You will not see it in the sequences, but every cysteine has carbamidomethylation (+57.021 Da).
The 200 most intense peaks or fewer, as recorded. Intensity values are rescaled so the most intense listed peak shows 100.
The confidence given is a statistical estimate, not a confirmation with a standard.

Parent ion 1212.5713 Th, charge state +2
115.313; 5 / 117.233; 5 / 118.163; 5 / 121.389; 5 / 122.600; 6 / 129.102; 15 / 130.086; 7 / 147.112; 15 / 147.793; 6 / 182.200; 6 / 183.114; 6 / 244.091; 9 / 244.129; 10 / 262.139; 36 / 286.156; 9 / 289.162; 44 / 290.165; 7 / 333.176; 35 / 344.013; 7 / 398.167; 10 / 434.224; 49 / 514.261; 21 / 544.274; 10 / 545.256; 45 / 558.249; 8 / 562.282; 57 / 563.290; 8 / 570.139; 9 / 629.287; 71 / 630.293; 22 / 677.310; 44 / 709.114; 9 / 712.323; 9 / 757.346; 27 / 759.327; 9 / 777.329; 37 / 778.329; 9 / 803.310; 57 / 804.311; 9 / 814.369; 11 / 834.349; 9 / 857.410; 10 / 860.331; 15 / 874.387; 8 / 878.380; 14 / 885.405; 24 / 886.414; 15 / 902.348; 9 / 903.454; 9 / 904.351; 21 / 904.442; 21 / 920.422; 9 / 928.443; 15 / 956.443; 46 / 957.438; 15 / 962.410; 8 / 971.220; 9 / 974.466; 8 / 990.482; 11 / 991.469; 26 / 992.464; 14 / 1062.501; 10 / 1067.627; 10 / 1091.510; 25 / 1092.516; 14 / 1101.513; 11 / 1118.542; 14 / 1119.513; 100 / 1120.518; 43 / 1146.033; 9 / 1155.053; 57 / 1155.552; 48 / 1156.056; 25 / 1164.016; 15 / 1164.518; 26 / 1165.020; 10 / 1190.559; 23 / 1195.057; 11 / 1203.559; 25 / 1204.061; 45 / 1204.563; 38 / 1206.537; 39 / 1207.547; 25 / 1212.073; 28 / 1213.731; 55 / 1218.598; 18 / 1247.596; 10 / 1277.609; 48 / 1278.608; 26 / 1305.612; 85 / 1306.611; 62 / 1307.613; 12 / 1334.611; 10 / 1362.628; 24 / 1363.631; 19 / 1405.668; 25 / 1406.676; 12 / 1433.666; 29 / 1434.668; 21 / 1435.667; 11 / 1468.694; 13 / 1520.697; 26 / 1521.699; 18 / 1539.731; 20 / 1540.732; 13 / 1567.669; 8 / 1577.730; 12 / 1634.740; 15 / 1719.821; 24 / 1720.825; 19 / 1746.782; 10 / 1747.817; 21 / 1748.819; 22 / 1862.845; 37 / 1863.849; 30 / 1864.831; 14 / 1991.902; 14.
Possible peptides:
1. DIREDQGAAYSVGASGGLN(+0.98)QTADK 99%
Modified residues: deamidation on N19; Intensity explained: 72%; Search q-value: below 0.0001; Stretches of unproven order: I2-E4
Assignments: b10 (1119.51), b12 (1305.61), b5 (629.29), b12 13C (1306.61), y23 2+ (1155.05), y5 (562.28), y4 (434.22), a12 (1277.61), y23 2+ 13C (1155.55), b9 (956.44), p-NH3 2+ (1204.06), y5-NH3 (545.26), y6 (677.31), b10 13C (1120.52), b11 (1206.54), p-NH3 2+ 13C (1204.56), b19 (1862.85), y2 (262.14), y3 (333.18), b19 13C (1863.85), b14 (1433.67), b6 (757.35), y10 (991.47), b15 (1520.70), a12 13C (1278.61), a10 (1091.51), p-H2O 2+ (1203.56), y23 2+ 13C2 (1156.06), a14 (1405.67), b11 13C (1207.55), a18 (1719.82), b8 (885.41), b13 (1362.63), b18 13C (1748.82), b5 13C (630.29), b14 13C (1434.67), b18 (1747.82), b4 (514.26), y9 (904.44), y16 (1539.73), a18 13C (1720.83), b13 13C (1363.63), y13 (1218.60), b15 13C (1521.70), y1-H2O (129.10), y1 (147.11), b8 13C (886.41), b9 13C (957.44), a9 (928.44), b17 (1634.74), a10 13C (1092.52), y15 (1468.69), y16 13C (1540.73), b12 13C2 (1307.61), b16 (1577.73), a14 13C (1406.68), b7 (814.37), b14 13C2 (1435.67), y11 (1062.50), y2-H2O (244.13), y5-H2O (544.27), a8 (857.41), int(DQ) (244.09), y5 13C (563.29), y1-NH3 (130.09)

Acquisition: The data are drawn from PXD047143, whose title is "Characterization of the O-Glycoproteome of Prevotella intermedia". The material is from Prevotella intermedia ATCC 25611 = DSM 20706. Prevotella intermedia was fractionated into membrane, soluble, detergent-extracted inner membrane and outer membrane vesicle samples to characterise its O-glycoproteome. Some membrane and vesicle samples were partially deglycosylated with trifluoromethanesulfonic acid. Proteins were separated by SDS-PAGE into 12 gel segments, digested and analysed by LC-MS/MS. Sample conditions: strain: ATCC 25611. The proteins were cleaved with trypsin. The peptides were measured on Orbitrap Fusion Lumos.